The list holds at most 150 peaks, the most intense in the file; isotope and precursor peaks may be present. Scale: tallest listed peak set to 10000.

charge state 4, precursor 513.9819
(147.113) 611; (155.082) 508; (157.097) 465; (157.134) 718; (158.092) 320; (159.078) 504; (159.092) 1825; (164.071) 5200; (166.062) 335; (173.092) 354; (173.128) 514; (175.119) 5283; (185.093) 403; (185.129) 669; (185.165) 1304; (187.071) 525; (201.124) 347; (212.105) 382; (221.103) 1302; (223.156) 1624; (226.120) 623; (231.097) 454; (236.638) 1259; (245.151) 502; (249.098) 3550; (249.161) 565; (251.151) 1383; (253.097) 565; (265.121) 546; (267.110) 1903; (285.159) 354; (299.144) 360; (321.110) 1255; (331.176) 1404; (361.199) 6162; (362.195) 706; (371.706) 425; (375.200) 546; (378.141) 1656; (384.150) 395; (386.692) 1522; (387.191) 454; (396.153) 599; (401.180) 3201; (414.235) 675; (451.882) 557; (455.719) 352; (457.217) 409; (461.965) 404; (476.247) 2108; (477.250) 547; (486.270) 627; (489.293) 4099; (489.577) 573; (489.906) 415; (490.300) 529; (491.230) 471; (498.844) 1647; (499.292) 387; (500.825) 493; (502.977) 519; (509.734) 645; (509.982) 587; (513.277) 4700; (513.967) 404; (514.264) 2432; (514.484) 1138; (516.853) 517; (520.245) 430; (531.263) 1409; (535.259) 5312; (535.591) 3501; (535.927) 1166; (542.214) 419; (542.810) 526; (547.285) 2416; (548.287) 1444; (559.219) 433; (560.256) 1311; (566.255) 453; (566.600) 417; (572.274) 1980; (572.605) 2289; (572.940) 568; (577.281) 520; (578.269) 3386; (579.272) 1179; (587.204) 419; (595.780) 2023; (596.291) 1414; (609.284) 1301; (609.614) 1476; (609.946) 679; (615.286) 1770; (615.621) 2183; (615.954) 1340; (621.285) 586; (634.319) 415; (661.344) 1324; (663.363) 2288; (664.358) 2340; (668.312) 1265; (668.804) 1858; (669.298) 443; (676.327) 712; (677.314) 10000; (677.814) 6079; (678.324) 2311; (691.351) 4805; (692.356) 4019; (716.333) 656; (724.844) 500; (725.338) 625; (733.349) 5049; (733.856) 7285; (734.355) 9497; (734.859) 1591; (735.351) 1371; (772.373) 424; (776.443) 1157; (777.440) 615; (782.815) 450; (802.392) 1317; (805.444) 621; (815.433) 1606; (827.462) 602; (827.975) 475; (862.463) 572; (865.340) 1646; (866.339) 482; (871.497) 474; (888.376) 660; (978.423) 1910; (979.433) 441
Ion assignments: y1 +R at 175.119; y2 +W at 361.199; y3 +K at 489.293; y3++ at 245.151; y5 +GD at 661.344; y5++ at 331.176; y8++ +RDE at 531.263; y9++ +E at 595.780; y10++ +Y at 677.314; y10+++ at 451.882; y11++ +L at 733.856; y11+++ at 489.577; y12++ +H at 802.392; y12+++ at 535.259; y13+++ +E at 578.269; y14+++ +E at 621.285; b2 +[Formyl]-YE at 321.110; b4 +EH at 587.204; b12++ at 782.815; y1-NH3 at 158.092; y3-NH3++ at 236.638; y6-H2O at 772.373; y6-H2O++ at 386.692; y7-NH3 at 888.376; y10-H2O++ at 668.312; y10-NH3++ at 668.804; y11-H2O++ at 724.844; y11-NH3++ at 725.338; a1 at 164.071; a4 at 559.219; prec-NH3++++ at 509.734; internal-EG-CO at 159.078; internal-EG at 187.071; internal-HL-CO at 223.156; internal-EH-H2O at 249.098; internal-HL at 251.151; internal-EH at 267.110; internal-EEH-H2O at 378.141; internal-EEH at 396.153; internal-ERD at 401.180; Imm-W at 159.092; y6-H2O++ M+1 at 387.191; y3 M+1 at 490.300; prec-NH3++++ M+1 at 509.982; y12+++ M+1 at 535.591; y12+++ M+2 at 535.927; y10++ M+1 at 677.814; y11++ M+1 at 734.355; y11++ M+2 at 734.859
Possible peptides:
1) [Formyl]-YEEHLYERDEGDKWR (85%)
PTMs: formylation on the N-terminus; Calculated monoisotopic mass: 2051.8973 Da; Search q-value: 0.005; Taxon: Schistosoma japonicum; Residues the ladder does not order: R8-E10, G11-D12

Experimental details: This sample is of Homo sapiens origin. GST pull-down from cell lysates; proteins reduced, alkylated and trypsin-digested overnight; peptides desalted and analysed by nanoLC-MS/MS on Easy nLC 1000 coupled to Q Exactive HF. Experimental condition: material: cell lysate GST pull-down; extract: GST affinity purification, tryptic peptides. The protease used was trypsin. Fragmentation mode: HCD.